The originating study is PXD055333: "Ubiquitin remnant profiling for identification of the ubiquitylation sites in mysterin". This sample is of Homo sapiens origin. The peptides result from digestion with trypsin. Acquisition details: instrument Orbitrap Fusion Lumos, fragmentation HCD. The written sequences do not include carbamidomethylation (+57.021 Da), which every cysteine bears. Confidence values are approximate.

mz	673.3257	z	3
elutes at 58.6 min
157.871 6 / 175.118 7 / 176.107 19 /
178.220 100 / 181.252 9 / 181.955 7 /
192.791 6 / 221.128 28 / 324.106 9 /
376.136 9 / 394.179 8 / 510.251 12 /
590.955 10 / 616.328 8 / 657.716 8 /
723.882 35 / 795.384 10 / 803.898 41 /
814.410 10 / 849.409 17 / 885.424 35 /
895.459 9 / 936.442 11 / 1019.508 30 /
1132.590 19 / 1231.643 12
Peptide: FTYCSQVLGLHCYK[GG]K (confidence 0.80); FTYCSQVLGLHCYKK[GG] (confidence 0.20)
The site of the modification is ambiguous.
Source protein: E3 ubiquitin/ISG15 ligase TRIM25 (TRIM25, Q14258)
Assignments (best match): 849.409 is y5 | 1019.508 is y7 +GL | 510.251 is y7++ | 1132.590 is y8 +L | 1231.643 is y9 +V | 616.328 is y9++ | 723.882 is y11++ +SQ | 803.898 is y12++ +C | 885.424 is y13++ +Y | 936.442 is b14++ | 795.384 is y12-NH3++ | 394.179 is b3-H2O | 221.128 is a2